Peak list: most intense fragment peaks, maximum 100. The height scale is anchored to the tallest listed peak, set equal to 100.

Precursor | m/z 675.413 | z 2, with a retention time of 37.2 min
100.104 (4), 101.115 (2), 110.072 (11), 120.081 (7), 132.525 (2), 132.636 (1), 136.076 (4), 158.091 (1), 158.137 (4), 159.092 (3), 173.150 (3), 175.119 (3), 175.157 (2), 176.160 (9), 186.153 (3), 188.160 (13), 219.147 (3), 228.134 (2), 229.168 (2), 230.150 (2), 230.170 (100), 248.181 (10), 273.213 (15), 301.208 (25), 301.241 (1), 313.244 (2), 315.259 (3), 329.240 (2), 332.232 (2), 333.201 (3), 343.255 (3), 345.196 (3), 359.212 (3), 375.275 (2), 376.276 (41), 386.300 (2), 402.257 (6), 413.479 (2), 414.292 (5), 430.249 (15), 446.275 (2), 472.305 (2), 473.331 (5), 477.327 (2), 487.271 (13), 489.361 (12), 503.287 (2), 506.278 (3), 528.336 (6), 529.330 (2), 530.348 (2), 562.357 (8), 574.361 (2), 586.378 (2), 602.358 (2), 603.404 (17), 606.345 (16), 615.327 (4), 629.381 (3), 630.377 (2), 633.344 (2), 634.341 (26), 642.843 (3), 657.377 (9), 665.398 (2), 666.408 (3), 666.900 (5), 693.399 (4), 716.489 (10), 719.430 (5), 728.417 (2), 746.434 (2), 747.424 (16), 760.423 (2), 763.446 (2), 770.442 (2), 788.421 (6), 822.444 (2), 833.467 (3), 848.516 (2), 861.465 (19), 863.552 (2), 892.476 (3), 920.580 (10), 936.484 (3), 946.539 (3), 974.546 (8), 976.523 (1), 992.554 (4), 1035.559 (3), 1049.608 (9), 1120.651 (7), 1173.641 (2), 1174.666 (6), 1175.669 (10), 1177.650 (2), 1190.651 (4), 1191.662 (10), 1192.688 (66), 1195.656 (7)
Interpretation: [TMT6plex]-AEGFINLK[TMT6plex] - confident
Mods: a TMT 6/10/11-plex tag on the N-terminus and a TMT 6/10/11-plex tag on K8 | Elemental formula: C57[13C]8H106N12[15N]2O16 | Theoretical neutral mass: 1348.8120 Da | Bond coverage: 7 of 7 | Protein match: Titin (TTN, Q8WZ42) | Location: 14005-14012 | Species: Homo sapiens | Neutral mass: 1348.811 Da
Fragment assignments:
376.276: y1
489.361: y2
603.404: y3
716.489: y4
863.552: y5
920.580: y6
1049.608: y7
301.208: b1
430.249: b2
487.271: b3
634.341: b4
747.424: b5
861.465: b6
974.546: b7
586.378: y3-NH3
273.213: a1
402.257: a2
606.345: a4
719.430: a5
833.467: a6
666.408: p-H2O^2
666.900: p-NH3^2
120.081: immonium F
230.170: whole tag

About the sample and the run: Source organism: Homo sapiens. Recorded for this sample: run type: fraction series; material: synovial tissue; mixed groups: rheumatoid arthritis pools and osteoarthritis pools; extract: high pH reversed-phase peptide fraction. Digestion was done with trypsin. MS2 spectra: HCD, acquired on Q Exactive.